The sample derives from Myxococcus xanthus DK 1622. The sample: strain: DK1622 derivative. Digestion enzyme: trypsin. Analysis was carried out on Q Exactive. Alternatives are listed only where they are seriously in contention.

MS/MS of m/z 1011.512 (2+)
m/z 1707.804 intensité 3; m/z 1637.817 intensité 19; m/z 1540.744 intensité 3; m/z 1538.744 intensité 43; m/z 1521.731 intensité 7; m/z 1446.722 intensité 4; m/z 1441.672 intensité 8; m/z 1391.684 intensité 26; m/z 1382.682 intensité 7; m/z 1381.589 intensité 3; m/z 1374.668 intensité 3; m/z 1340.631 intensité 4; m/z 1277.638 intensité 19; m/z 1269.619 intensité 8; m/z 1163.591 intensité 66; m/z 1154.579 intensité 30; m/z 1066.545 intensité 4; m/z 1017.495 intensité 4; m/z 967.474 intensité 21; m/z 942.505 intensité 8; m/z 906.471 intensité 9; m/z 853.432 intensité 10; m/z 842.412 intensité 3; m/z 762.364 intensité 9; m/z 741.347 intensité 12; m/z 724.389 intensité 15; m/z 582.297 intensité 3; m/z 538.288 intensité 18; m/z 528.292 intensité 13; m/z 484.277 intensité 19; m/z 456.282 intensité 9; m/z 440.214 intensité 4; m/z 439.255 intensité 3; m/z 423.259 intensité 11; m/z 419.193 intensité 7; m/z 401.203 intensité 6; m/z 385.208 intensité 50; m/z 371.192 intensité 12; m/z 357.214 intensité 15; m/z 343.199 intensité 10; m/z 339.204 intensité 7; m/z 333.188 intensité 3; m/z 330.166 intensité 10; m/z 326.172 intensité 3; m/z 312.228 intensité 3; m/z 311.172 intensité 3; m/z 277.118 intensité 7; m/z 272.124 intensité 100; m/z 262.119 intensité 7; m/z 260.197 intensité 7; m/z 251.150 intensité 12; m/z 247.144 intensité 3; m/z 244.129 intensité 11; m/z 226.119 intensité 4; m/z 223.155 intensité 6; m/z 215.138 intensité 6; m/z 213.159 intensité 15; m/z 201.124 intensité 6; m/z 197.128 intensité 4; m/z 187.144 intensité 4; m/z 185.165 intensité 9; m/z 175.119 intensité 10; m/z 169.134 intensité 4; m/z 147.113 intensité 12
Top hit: GDVIVFNNPVNESVDYIK
Certainty: 99%
Modifications: none; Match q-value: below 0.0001; Protein: Signal peptidase I (lepB, Q1D6M0); Protein's organism: Myxococcus xanthus; Precursor neutral mass: 2021.009 Da; Residues whose order the peaks leave open: G1-V3, S13-V14
Ions assigned:
m/z 1707.804 intensité 3 = unassigned; m/z 1637.817 intensité 19 = y14; m/z 1540.744 intensité 3 = unassigned; m/z 1538.744 intensité 43 = y13; m/z 1521.731 intensité 7 = y13-NH3; m/z 1446.722 intensité 4 = unassigned; m/z 1441.672 intensité 8 = unassigned; m/z 1391.684 intensité 26 = y12; m/z 1382.682 intensité 7 = unassigned; m/z 1381.589 intensité 3 = unassigned; m/z 1374.668 intensité 3 = y12-NH3; m/z 1340.631 intensité 4 = unassigned; m/z 1277.638 intensité 19 = y11; m/z 1269.619 intensité 8 = unassigned; m/z 1163.591 intensité 66 = y10; m/z 1154.579 intensité 30 = unassigned; m/z 1066.545 intensité 4 = y9; m/z 1017.495 intensité 4 = unassigned; m/z 967.474 intensité 21 = y8; m/z 942.505 intensité 8 = unassigned; m/z 906.471 intensité 9 = unassigned; m/z 853.432 intensité 10 = y7; m/z 842.412 intensité 3 = b8-NH3; m/z 762.364 intensité 9 = unassigned; m/z 741.347 intensité 12 = unassigned; m/z 724.389 intensité 15 = y6; m/z 582.297 intensité 3 = y10²⁺; m/z 538.288 intensité 18 = y4; m/z 528.292 intensité 13 = unassigned; m/z 484.277 intensité 19 = b5; m/z 456.282 intensité 9 = a5; m/z 440.214 intensité 4 = PVNE internal; m/z 439.255 intensité 3 = unassigned; m/z 423.259 intensité 11 = y3; m/z 419.193 intensité 7 = unassigned; m/z 401.203 intensité 6 = unassigned; m/z 385.208 intensité 50 = b4; m/z 371.192 intensité 12 = unassigned; m/z 357.214 intensité 15 = a4; m/z 343.199 intensité 10 = unassigned; m/z 339.204 intensité 7 = unassigned; m/z 333.188 intensité 3 = unassigned; m/z 330.166 intensité 10 = unassigned; m/z 326.172 intensité 3 = unassigned; m/z 312.228 intensité 3 = VIV internal; m/z 311.172 intensité 3 = NPV internal; m/z 277.118 intensité 7 = unassigned; m/z 272.124 intensité 100 = b3; m/z 262.119 intensité 7 = FN internal; m/z 260.197 intensité 7 = y2; m/z 251.150 intensité 12 = unassigned; m/z 247.144 intensité 3 = VF internal; m/z 244.129 intensité 11 = a3; m/z 226.119 intensité 4 = unassigned; m/z 223.155 intensité 6 = unassigned; m/z 215.138 intensité 6 = unassigned; m/z 213.159 intensité 15 = VI internal; m/z 201.124 intensité 6 = unassigned; m/z 197.128 intensité 4 = PV internal; m/z 187.144 intensité 4 = unassigned; m/z 185.165 intensité 9 = VI-CO internal; m/z 175.119 intensité 10 = unassigned; m/z 169.134 intensité 4 = PV-CO internal; m/z 147.113 intensité 12 = y1
Looks chimeric with: TGDM[+15.9949]GYLDPDGYLYITGR/2 at m/z 1011.96, with y1 175.119, y3 333.188, y8 942.505, y10 1154.579, y11 1269.619